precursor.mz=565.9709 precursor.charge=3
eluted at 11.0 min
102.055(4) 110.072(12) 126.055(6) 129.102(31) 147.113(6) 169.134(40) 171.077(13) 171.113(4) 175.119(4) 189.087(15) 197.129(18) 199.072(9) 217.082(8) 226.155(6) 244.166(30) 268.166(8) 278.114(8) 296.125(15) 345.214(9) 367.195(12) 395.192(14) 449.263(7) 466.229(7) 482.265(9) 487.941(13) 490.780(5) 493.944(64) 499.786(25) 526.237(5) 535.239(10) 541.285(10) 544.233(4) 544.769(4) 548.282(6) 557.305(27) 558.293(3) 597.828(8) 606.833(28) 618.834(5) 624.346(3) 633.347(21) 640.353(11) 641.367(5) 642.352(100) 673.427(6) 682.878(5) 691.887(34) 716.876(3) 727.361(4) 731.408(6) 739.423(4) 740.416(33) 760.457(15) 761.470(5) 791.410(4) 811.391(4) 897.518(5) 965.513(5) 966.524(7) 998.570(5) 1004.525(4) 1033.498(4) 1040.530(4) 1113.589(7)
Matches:
1. ESPVAVDTHSTVKTPK	99%
Modifications: none; Formula: C73H122N20O26; Share of listed intensity explained: 79%; Backbone bonds with an ion: 12 of 15; Measured neutral mass: 1694.891 Da
Peak assignments: 102.055 is a1 | 110.072 is imm. H | 129.102 is y1-H2O | 147.113 is y1 | 169.134 is PV-CO internal | 171.113 is VA internal | 189.087 is a2 | 197.129 is PV internal | 199.072 is b2-H2O | 217.082 is b2 | 226.155 is y2-H2O | 244.166 is y2 | 268.166 is PVA internal | 296.125 is b3-H2O | 345.214 is y3 | 395.192 is b4-H2O | 449.263 is y8++ | 466.229 is b5-H2O | 482.265 is PVAVD internal | 490.780 is y9-H2O++ | 493.944 is y14+++ | 499.786 is y9++ | 557.305 is y10++ | 597.828 is y11-H2O++ | 606.833 is y11++ | 633.347 is y12-H2O++ | 642.352 is y12++ | 673.427 is y6 | 682.878 is y13-H2O++ | 691.887 is y13++ | 731.408 is y14-H2O++ | 740.416 is y14++ | 760.457 is y7 | 897.518 is y8 | 998.570 is y9 | 1113.589 is y10

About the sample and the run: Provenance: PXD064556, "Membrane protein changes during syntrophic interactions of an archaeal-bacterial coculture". The study covers Nitratidesulfovibrio vulgaris str. Hildenborough and Methanococcus maripaludis S2. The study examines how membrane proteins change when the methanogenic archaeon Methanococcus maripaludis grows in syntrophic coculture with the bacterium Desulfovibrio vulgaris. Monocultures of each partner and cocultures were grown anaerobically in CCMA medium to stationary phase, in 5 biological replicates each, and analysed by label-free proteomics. The sample: treatment: monoculture; material: whole cells; medium: CCMA medium, anaerobic, 37 °C; time: stationary phase. Digest: trypsin. Recorded with HCD fragmentation (instrument: Orbitrap Exploris 480).